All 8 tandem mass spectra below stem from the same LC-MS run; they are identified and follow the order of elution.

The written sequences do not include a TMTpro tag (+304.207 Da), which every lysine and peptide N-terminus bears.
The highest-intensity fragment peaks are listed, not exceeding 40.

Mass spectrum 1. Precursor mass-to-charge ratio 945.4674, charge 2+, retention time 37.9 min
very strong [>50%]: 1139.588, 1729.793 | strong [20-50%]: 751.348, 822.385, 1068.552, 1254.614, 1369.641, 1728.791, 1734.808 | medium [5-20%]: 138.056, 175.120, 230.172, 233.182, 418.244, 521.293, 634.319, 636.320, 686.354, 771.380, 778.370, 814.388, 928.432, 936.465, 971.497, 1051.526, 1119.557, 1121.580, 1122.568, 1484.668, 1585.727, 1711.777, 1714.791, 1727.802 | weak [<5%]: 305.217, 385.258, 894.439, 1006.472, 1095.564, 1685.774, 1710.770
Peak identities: 175.12 y1+ +R, 418.24 y4+ +TAA, 634.32 y6+ +SE, 771.38 y7+ +H, 971.50 y9+ +SL, 1068.55 y10+ +P, 1139.59 y11+ +A, 1254.61 y12+ +D, 1369.64 y13+ +D, 1484.67 y14+ +D, 521.29 b2+ +TD, 636.32 b3+ +D, 751.35 b4+ +D, 822.39 b5+ +A, 1006.47 b7+ +PS, 1119.56 b8+ +L, 1051.53 y10-NH3+, 1121.58 y11-H2O+, 1122.57 y11-NH3+, 778.37 b12-H2O++, 936.47 precursor-H2O++, 305.22 tag ion
Candidate peptides:
* TDDDAPSLHSETAAR: 99%
Formula: C71[13C]7H125N21[15N]2O31 | Residues whose order the peaks leave open: S10-E11, T12-A14

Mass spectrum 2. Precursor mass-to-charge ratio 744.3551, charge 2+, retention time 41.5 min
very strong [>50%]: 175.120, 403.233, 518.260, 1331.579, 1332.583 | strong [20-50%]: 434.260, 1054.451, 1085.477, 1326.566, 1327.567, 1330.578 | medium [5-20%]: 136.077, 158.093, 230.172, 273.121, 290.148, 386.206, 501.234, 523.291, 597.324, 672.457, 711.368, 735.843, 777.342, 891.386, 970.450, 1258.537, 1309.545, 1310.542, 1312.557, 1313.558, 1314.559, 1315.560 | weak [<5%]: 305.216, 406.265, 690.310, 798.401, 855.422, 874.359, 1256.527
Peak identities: 175.12 y1+ +R, 290.15 y2+ +D, 403.23 y3+ +L, 518.26 y4+ +D, 690.31 y6+ +GD, 777.34 y7+ +S, 891.39 y8+ +N, 1054.45 y9+ +Y, 434.26 b1+ +E, 597.32 b2+ +Y, 711.37 b3+ +N, 798.40 b4+ +S, 855.42 b5+ +G, 970.45 b6+ +D, 1085.48 b7+ +D, 158.09 y1-NH3+, 273.12 y2-NH3+, 386.21 y3-NH3+, 501.23 y4-NH3+, 874.36 y8-NH3+, 406.27 a1+, 735.84 precursor-NH3++, 136.08 imm(Y), 305.22 tag ion
Candidate peptides:
* EYNSGDDLDR: 99%
Formula: C55[13C]7H95N15[15N]2O25 | Residues whose order the peaks leave open: none

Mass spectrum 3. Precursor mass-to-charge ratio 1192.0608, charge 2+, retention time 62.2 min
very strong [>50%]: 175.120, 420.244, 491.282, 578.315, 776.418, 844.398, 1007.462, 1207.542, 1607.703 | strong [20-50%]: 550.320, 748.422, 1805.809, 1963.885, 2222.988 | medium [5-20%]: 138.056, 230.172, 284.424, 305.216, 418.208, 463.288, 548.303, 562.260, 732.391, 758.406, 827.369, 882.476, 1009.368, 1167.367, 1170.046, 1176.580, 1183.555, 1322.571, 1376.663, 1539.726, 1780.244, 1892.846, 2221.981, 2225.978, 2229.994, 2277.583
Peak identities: 175.12 y1+ +R, 418.21 y4+ +GAD, 562.26 y6+ +GS, 844.40 y9+ +PAN, 1007.46 y10+ +Y, 1207.54 y12+ +AE, 1322.57 y13+ +D, 1607.70 y16+ +PST, 1805.81 y18+ +PT, 1892.85 y19+ +S, 1963.89 y20+ +A, 420.24 b1+ +D, 491.28 b2+ +A, 578.32 b3+ +S, 776.42 b5+ +PT, 1176.58 b9+, 1376.66 b11+ +AE, 1539.73 b12+ +Y, 827.37 y9-NH3+, 758.41 b5-H2O+, 463.29 a2+, 550.32 a3+, 748.42 a5+, 1183.56 precursor-NH3++, 305.22 tag ion
Candidate peptides:
* DASPTPSTDAEYPANGSGADR: 99%
Formula: C92[13C]7H152N26[15N]2O40 | Residues whose order the peaks leave open: P4-T5, P6-T8, A10-E11, P13-N15, G16-S17, G18-D20

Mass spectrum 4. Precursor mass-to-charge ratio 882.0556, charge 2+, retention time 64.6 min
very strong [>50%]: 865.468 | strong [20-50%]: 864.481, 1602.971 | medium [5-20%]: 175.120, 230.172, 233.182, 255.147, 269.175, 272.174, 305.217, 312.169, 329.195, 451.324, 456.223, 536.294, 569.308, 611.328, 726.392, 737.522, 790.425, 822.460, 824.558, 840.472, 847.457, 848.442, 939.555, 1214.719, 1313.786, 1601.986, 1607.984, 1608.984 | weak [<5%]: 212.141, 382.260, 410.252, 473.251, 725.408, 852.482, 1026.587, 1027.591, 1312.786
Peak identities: 451.32 y1+ +K, 939.56 y5+, 1026.59 y6+ +S, 737.52 b1+ +K, 824.56 b2+ +S, 1312.79 b6+, 305.22 tag ion, 1027.59 y6+ 13C
Candidate peptides:
* KSPEYVK: 85%
* something else: 15%
Formula: C63[13C]21H138N12[15N]6O21 | Residues whose order the peaks leave open: P3-V6

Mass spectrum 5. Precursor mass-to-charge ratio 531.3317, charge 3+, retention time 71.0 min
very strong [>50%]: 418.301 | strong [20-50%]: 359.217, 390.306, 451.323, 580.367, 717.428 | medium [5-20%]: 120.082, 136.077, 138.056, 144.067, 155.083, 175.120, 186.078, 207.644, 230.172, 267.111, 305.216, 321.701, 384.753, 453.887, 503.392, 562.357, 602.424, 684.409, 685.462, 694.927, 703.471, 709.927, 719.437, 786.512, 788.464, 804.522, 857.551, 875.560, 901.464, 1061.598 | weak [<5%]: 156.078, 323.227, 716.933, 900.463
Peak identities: 451.32 y1+ +K, 580.37 y2+ +E, 717.43 y3+ +H, 359.22 y3++, 788.46 y4+ +A, 1061.60 y7+ +ATT, 418.30 b1+ +L, 602.42 b3+ +IA, 703.47 b4+ +T, 804.52 b5+ +T, 875.56 b6+ +A, 562.36 y2-H2O+, 685.46 b4-H2O+, 786.51 b5-H2O+, 857.55 b6-H2O+, 390.31 a1+, 503.39 a2+, 267.11 internal HE, 305.22 tag ion
Candidate peptides:
* LIATTAHEK: 99%
Formula: C59[13C]14H124N14[15N]4O20 | Residues whose order the peaks leave open: none

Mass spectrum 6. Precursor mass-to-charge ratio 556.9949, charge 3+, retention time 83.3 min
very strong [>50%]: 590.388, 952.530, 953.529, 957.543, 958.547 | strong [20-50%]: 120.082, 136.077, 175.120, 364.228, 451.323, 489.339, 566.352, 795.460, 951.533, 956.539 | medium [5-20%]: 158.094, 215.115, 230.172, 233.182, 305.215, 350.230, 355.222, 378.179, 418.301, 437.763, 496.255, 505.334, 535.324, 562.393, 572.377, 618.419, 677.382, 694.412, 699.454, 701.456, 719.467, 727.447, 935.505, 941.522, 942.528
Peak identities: 451.32 y1+ +K, 566.35 y2+ +D, 694.41 y3+ +Q, 795.46 y4+ +T, 942.53 y5+ +F, 418.30 b1+ +L, 489.34 b2+ +A, 590.39 b3+ +T, 727.45 b4+ +H, 364.23 b4++, 437.76 b5++ +F, 677.38 y3-NH3+, 572.38 b3-H2O+, 355.22 b4-H2O++, 562.39 a3+, 699.45 a4+, 120.08 imm(F), 305.22 tag ion
Candidate peptides:
* LATHFTQDK: 99%
Formula: C63[13C]14H123N15[15N]4O21 | Residues whose order the peaks leave open: none

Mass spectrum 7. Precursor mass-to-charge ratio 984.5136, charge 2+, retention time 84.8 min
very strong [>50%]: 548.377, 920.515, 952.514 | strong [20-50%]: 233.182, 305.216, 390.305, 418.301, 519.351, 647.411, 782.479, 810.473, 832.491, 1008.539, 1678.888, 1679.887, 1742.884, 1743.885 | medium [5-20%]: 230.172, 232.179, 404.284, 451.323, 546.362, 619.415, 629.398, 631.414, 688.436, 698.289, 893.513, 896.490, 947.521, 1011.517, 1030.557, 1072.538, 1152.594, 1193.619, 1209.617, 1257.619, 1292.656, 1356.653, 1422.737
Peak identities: 451.32 y1+ +K, 548.38 y2+ +P, 896.49 y6+, 1011.52 y7+ +D, 418.30 b1+ +L, 519.35 b2+ +T, 647.41 b3+ +Q, 810.47 b4+ +Y, 1072.54 b6+ +M(+15.99)D, 631.41 y3-CH4SO+, 688.44 y4-CH4SO+, 832.49 y6-CH4SO+, 947.52 y7-CH4SO+, 1257.62 y9-CH4SO+, 629.40 b3-H2O+, 893.51 b5-CH4SO+, 1008.54 b6-CH4SO+, 1152.59 b8-CH4SO+, 1209.62 b9-CH4SO+, 1356.65 b10-CH4SO+, 390.31 a1+, 619.42 a3+, 782.48 a4+, 952.51 precursor-CH4SO++, 305.22 tag ion
Candidate peptides:
* LTQYM(+15.99)DGSGM(+15.99)PK: 99%
Formula: C72[13C]14H140N16[15N]4O27S2 | Residues whose order the peaks leave open: G7-M10

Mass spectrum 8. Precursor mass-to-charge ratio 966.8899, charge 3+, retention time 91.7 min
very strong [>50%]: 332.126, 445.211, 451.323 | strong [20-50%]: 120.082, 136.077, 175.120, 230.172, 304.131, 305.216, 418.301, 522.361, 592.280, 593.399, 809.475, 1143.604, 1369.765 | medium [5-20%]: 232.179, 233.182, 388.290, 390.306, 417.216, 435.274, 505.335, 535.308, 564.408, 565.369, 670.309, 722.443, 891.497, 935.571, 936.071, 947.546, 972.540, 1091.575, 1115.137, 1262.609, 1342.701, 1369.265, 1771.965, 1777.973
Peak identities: 175.12 y1+ +R, 891.50 y8+, 1091.58 y10+ +AE, 418.30 b1+ +L, 505.34 b2+ +S, 947.55 b6+, 390.31 a1+, 305.22 tag ion
Candidate peptides:
* LSLEAEVSELKAELSSLQTSR: 90%
Formula: C113[13C]14H218N28[15N]4O43 | Residues whose order the peaks leave open: L3-E6, V7-K11, A12-E13, L14-S20

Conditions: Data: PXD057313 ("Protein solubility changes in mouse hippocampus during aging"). Source species: Mus musculus. Cleavage enzyme: trypsin. Acquired on Orbitrap Exploris 480 with HCD.